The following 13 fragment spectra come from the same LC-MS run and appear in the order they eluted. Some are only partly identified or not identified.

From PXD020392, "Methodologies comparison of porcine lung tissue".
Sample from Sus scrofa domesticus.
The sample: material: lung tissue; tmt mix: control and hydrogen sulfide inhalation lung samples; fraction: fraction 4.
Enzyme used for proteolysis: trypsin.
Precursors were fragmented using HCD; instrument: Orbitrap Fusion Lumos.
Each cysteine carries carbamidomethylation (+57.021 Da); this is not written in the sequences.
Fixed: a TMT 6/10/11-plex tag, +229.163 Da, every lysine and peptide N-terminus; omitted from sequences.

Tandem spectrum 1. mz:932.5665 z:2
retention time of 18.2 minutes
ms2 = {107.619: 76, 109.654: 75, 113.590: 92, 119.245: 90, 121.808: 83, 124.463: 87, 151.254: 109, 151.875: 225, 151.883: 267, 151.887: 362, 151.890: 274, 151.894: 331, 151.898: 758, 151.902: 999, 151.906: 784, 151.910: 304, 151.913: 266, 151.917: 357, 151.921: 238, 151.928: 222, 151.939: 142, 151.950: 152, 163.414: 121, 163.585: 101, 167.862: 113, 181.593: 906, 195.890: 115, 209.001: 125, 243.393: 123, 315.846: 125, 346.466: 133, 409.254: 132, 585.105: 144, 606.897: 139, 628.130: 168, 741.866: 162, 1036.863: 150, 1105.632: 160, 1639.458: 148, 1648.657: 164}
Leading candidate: unknown

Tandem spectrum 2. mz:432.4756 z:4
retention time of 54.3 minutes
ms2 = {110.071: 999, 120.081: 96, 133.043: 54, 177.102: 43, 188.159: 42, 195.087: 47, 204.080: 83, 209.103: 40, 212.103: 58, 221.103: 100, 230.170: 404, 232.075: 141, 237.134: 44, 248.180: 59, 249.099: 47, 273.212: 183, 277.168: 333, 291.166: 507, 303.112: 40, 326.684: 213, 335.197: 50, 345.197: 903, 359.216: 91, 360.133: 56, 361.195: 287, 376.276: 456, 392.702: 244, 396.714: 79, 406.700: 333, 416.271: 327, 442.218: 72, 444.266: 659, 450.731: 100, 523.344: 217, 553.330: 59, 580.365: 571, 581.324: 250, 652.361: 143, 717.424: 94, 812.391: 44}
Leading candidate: unassigned
Some peaks fit a peptide that may have been co-isolated: DVHACAQHGFK [z=4] - y1 376.276, b2 444.266, y2 523.344, y3 580.365, b3 581.324, b4 652.361, y4 717.424, b5 812.391

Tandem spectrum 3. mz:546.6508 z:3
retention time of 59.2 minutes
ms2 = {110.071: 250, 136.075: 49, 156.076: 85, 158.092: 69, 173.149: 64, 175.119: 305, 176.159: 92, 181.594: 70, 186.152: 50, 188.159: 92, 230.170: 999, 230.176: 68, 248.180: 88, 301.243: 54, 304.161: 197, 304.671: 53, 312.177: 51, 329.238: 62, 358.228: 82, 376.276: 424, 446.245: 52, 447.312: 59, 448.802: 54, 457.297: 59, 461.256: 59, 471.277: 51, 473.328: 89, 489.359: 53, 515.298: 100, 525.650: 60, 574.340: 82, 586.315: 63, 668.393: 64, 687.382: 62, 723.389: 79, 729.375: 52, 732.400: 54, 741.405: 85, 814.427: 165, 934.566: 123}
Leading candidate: unknown

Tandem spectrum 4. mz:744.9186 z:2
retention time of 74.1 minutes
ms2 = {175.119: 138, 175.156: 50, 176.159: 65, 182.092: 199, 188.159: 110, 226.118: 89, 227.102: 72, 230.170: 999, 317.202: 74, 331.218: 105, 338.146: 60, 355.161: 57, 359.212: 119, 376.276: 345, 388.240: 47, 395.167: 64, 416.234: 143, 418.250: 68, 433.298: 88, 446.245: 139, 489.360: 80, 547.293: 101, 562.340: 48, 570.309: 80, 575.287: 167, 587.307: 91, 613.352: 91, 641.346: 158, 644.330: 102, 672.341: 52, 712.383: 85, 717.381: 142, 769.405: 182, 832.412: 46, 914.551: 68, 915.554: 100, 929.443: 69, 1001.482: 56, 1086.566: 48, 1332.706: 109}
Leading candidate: SEEPEQALK 0.99
Peak identities: {"230.170": "intact tag", "317.202": "b1", "355.161": "internal PEQ", "376.276": "y1", "418.250": "a2", "446.245": "b2", "489.360": "y2", "547.293": "a3", "575.287": "b3", "672.341": "b4", "914.551": "y6", "929.443": "b6"}

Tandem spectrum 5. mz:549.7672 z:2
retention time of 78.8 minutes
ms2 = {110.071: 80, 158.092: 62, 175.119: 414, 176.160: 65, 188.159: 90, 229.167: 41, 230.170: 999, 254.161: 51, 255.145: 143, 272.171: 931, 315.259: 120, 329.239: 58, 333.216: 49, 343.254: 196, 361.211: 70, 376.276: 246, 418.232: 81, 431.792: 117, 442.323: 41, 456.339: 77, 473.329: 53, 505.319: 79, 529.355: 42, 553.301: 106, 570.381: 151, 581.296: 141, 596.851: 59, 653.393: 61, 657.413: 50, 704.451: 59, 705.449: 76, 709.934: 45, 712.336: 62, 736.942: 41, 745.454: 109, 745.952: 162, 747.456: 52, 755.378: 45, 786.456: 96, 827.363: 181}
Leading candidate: MGYMDPR 0.90
Peak identities: {"158.092": "y1-NH3", "175.119": "y1", "230.170": "intact tag", "254.161": "y2-H2O", "255.145": "y2-NH3", "272.171": "y2", "333.216": "a1", "361.211": "b1", "418.232": "b2", "553.301": "a3", "581.296": "b3", "712.336": "b4", "827.363": "b5"}

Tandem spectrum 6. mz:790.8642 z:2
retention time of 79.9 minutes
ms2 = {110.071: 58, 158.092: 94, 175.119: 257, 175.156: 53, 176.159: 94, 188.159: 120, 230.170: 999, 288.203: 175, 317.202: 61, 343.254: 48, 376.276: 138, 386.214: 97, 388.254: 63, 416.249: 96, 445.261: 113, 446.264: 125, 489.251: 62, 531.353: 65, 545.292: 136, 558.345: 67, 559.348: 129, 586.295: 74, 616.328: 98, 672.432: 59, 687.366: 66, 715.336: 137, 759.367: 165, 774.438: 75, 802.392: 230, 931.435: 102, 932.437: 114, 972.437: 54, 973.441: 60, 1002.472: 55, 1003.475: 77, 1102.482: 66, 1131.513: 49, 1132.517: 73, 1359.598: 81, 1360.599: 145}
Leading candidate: WEAADEAEQM[+15.9949]R 0.99
Peak identities: {"158.092": "y1-NH3", "175.119": "y1", "230.170": "intact tag", "386.214": "y3-CH4SO", "388.254": "a1", "416.249": "b1", "545.292": "b2", "586.295": "y5-CH4SO", "616.328": "b3", "687.366": "b4", "715.336": "y6-CH4SO", "802.392": "b5", "931.435": "b6", "932.437": "b6+i", "972.437": "y9-CH4SO", "973.441": "y9-CH4SO+i", "1002.472": "b7", "1131.513": "b8"}

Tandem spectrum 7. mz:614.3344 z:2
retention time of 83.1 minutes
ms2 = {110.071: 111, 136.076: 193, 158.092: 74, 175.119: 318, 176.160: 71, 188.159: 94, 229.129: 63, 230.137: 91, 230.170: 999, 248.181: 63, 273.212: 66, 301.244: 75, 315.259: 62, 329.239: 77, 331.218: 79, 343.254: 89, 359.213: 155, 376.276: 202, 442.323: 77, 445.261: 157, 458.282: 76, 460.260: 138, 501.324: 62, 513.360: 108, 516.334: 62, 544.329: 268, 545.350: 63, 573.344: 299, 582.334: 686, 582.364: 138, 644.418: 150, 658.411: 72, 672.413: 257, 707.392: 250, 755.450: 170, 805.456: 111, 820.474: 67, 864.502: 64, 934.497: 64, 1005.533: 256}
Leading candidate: ETLVM[+15.9949]YAR 0.80
Peak identities: {"136.076": "immonium Y", "158.092": "y1-NH3", "175.119": "y1", "229.129": "y2-NH3", "230.170": "intact tag", "331.218": "a1", "359.213": "b1", "460.260": "b2", "545.350": "a3", "573.344": "b3", "582.334": "p-CH4SO²⁺", "644.418": "a4", "672.413": "b4", "755.450": "b5-CH4SO", "805.456": "y7-CH4SO"}

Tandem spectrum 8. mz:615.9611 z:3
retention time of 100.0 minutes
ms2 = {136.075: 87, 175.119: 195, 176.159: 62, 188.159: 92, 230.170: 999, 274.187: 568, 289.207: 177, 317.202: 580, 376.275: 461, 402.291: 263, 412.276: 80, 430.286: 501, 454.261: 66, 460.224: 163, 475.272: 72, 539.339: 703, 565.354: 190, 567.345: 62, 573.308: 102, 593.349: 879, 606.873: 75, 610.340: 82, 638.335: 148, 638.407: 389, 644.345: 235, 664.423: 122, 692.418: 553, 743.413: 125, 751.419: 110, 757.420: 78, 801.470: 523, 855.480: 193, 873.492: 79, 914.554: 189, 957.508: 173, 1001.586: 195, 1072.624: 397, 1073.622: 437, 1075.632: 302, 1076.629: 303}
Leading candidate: GTSYLMM[+15.9949]GQVDENR 0.55; GTSYLM[+15.9949]MGQVDENR 0.30
These differ only in where the modification sits.
Peak identities, taking the likeliest candidate: {"136.075": "immonium Y", "175.119": "y1", "230.170": "intact tag", "475.272": "b3", "610.340": "a4", "638.335": "b4", "751.419": "b5"}

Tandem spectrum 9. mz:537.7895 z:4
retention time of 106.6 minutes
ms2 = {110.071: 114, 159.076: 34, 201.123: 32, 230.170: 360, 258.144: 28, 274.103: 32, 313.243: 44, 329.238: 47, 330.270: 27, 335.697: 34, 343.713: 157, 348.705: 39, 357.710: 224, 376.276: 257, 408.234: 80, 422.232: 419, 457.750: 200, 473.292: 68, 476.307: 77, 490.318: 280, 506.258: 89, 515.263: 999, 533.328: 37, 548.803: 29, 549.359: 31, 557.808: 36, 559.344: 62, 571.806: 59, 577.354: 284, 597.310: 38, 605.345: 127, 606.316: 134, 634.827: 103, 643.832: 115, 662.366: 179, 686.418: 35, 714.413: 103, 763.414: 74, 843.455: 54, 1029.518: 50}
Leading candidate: VFTHEADLSGVTGDNK 0.99
Peak identities: {"110.071": "immonium H", "159.076": "internal TG", "201.123": "internal LS", "230.170": "intact tag", "258.144": "internal LSG", "274.103": "internal TGD", "329.238": "b1", "348.705": "b4-H2O²⁺", "357.710": "b4²⁺", "376.276": "y1", "422.232": "b5²⁺", "457.750": "b6²⁺", "473.292": "y2-NH3", "476.307": "b2", "490.318": "y2", "506.258": "b7-H2O²⁺", "515.263": "b7²⁺", "549.359": "a3", "559.344": "b3-H2O", "571.806": "b8²⁺", "577.354": "b3", "605.345": "y3", "606.316": "b9-H2O²⁺", "634.827": "b10-H2O²⁺", "643.832": "b10²⁺", "662.366": "y4", "686.418": "a4", "714.413": "b4", "763.414": "y5", "843.455": "b5", "1029.518": "b7"}

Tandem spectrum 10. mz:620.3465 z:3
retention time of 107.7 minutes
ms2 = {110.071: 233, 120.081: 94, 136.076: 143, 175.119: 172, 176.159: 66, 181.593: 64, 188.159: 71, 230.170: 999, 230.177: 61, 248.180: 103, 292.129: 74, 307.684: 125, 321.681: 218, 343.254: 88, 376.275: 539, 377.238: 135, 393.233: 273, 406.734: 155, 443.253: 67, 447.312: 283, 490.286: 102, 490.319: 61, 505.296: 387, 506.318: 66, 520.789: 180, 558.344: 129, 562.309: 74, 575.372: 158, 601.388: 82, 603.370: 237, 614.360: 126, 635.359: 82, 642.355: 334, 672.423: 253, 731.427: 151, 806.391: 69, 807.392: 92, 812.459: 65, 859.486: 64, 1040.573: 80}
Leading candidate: FQHLGLDM[+15.9949]PQAK 0.90
Peak identities: {"110.071": "immonium H", "120.081": "immonium F", "230.170": "intact tag", "321.681": "b3²⁺", "376.275": "y1", "377.238": "b1", "406.734": "b5²⁺", "447.312": "y2", "505.296": "b2", "520.789": "b7²⁺", "558.344": "y3-NH3", "575.372": "y3", "614.360": "a3", "642.355": "b3", "672.423": "y4", "812.459": "b5", "1040.573": "b7"}

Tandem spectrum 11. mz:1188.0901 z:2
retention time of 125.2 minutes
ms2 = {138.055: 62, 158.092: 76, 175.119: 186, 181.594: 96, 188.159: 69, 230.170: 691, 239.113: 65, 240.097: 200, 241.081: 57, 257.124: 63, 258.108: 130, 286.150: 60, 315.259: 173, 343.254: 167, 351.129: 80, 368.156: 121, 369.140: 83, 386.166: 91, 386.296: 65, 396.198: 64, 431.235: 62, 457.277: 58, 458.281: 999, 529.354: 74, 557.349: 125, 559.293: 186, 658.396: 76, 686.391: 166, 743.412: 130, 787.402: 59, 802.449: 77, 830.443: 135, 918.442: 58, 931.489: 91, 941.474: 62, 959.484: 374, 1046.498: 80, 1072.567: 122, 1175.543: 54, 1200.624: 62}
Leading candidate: LDVEGSELQEQMVEQQQR 0.99
Peak identities: {"158.092": "y1-NH3", "175.119": "y1", "230.170": "intact tag", "240.097": "internal QE-H2O", "257.124": "internal QQ", "258.108": "internal QE", "286.150": "y2-NH3", "315.259": "a1", "343.254": "b1", "368.156": "internal QEQ-H2O", "386.166": "internal QEQ", "431.235": "y3", "458.281": "b2", "529.354": "a3", "557.349": "b3", "559.293": "y4", "658.396": "a4", "686.391": "b4", "743.412": "b5", "787.402": "y6", "802.449": "a6", "830.443": "b6", "918.442": "y7", "931.489": "a7", "941.474": "b7-H2O", "959.484": "b7", "1046.498": "y8", "1072.567": "b8", "1175.543": "y9", "1200.624": "b9"}

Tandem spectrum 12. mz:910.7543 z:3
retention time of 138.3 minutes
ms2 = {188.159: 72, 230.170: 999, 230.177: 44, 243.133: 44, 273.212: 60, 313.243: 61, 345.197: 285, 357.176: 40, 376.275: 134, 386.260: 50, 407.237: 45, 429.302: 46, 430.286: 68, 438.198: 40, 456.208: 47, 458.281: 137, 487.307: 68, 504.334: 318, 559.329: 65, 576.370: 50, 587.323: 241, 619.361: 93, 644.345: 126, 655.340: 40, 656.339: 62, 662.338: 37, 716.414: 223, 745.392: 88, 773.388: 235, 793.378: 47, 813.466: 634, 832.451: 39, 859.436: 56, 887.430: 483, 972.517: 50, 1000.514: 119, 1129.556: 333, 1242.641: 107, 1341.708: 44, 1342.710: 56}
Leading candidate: DM[+15.9949]GIMWTQEETSEDSQLESLR 0.40; DMGIM[+15.9949]WTQEETSEDSQLESLR 0.15
These differ only in where the modification sits.
Peak identities, taking the likeliest candidate: {"230.170": "intact tag", "345.197": "b1", "662.338": "b4", "793.378": "b5", "832.451": "y7"}
Likely co-fragmented peptide: DLEGENIEIVFAKPPDQK [z=3] - y1 376.275, b2 458.281, y2 504.334, b3 587.323, y3 619.361, b4 644.345, y4 716.414, b5 773.388, y5 813.466, b6 887.430, b7 1000.514, b8 1129.556, b9 1242.641, b10 1341.708

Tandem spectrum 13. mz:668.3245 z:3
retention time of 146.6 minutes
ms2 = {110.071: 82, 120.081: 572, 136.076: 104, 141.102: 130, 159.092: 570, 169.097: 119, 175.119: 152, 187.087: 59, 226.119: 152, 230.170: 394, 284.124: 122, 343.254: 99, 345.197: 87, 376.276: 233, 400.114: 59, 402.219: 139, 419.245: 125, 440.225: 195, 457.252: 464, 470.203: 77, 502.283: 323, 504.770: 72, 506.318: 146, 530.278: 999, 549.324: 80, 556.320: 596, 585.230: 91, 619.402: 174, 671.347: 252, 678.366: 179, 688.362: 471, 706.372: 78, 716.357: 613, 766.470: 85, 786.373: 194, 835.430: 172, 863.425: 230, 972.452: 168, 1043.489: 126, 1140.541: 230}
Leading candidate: DGQWFPAWDDVPQGR 0.99
Peak identities: {"120.081": "immonium F", "141.102": "internal PA-CO", "159.092": "immonium W", "169.097": "internal PA", "175.119": "y1", "226.119": "internal PQ", "230.170": "intact tag", "345.197": "b1", "402.219": "b2", "440.225": "y4-NH3", "457.252": "y4", "470.203": "internal PAWD", "502.283": "a3", "530.278": "b3", "556.320": "y5", "585.230": "internal PAWDD", "671.347": "y6", "688.362": "a4", "716.357": "b4", "786.373": "y7", "835.430": "a5", "863.425": "b5", "972.452": "y8", "1043.489": "y9", "1140.541": "y10"}